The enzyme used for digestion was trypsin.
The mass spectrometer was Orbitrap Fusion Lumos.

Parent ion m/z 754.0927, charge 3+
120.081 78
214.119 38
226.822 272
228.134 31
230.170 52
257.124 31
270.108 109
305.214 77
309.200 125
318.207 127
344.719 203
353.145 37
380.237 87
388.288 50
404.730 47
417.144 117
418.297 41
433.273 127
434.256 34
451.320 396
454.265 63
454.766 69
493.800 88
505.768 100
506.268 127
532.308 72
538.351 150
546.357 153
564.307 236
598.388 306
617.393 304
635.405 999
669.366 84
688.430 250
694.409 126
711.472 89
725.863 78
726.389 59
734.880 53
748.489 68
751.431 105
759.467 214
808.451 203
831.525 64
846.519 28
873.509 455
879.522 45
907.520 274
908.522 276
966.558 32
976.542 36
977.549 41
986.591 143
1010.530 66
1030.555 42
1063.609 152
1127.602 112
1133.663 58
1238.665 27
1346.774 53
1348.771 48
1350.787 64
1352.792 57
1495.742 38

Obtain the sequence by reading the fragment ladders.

Precursor m/z 754.0927, charge 3+, neutral mass 2259.256 Da.

y series | from C-terminus | start H2O + H+ (19.018):
y1 451.320: +432.302 = K(+304.21)
y2 598.388: +147.068 = F
y3 711.472: +113.084 = L/I
y? 1030.555: +319.083 = residues not identified by this step
y? 1127.602: +97.047 = P
Interval from the last y ion to the full peptide (MH+): 1132.66 = residues not identified by this step

b fragments, read from the N-terminus, starting with one proton (1.007):
b1 433.273: +432.266 = Q with the terminal +304.21
b2 546.357: +113.084 = L/I
b3 617.393: +71.036 = A
b4 688.430: +71.037 = A
b5 759.467: +71.037 = A
b6 873.509: +114.042 = N
b7 986.591: +113.082 = L/I
b8 1133.663: +147.072 = F

These steps get as far as [TMTpro]-QLAAANLFP(319.083 Da)LFK[TMTpro], leaving the gaps open. Read L as L or I.

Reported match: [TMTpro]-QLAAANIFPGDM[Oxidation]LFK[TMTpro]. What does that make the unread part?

The gap of 319.083 is GDM[Oxidation], calculated 319.084.
Calculated mass 2259.258 Da; observed 2259.256 Da.

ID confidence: 0.99
Matched peaks:
120.081  imm(F)
214.119  AAA internal
257.124  AAN internal
270.108  PGD internal
305.214  cleaved tag
417.144  PGDM[Oxidation] internal
433.273  b(1)
451.320  y(1)
532.308  y(7)-CH4SO 2+
546.357  b(2)
564.307  y(7) 2+
598.388  y(2)
617.393  b(3)
688.430  b(4)
711.472  y(3)
759.467  b(5)
873.509  b(6)
966.558  y(6)-CH4SO
986.591  b(7)
1030.555  y(6)
1063.609  y(7)-CH4SO
1127.602  y(7)
1133.663  b(8)